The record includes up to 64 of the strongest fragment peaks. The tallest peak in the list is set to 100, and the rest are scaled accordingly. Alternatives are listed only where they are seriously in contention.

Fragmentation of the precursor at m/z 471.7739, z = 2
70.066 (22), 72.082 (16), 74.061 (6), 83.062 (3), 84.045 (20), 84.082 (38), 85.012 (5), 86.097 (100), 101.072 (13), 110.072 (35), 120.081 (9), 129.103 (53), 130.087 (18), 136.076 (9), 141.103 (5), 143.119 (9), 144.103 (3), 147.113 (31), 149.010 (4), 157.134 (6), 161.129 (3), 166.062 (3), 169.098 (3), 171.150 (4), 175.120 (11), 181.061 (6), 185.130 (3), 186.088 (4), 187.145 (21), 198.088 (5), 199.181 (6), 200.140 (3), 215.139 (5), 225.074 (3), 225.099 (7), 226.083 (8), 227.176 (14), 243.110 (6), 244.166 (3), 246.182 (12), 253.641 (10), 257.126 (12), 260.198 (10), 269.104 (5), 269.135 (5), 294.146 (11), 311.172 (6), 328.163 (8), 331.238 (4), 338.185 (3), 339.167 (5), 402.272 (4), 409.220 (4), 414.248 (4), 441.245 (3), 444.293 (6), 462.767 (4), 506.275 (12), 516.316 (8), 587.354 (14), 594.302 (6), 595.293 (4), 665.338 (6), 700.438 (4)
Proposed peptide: QNIANAAIK
ID confidence: very strong
Mods: none; Precursor mass error: +4.0 ppm; Bonds covered: 7 of 8
What each peak is:
84.045: immonium Q-NH3
84.082: immonium K-NH3
86.097: immonium L/I
101.072: a1
129.103: y1-H2O
130.087: y1-NH3
147.113: y1
225.099: b2-H2O
226.083: b2-NH3
243.110: b2
257.126: int(ANA)
260.198: y2
328.163: int(ANAA)
331.238: y3
338.185: b3-H2O
339.167: b3-NH3
402.272: y4
409.220: b4-H2O
462.767: parent-H2O++
516.316: y5
587.354: y6
594.302: b6-H2O
665.338: b7-H2O
700.438: y7

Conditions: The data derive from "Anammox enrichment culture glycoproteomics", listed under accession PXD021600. The study covers Candidatus Kuenenia stuttgartensis and Candidatus Brocadia sapporoensis. Experimental condition: material: enrichment culture biomass. The peptides come from proteins digested with trypsin. MS2 spectra: HCD, acquired on Q Exactive.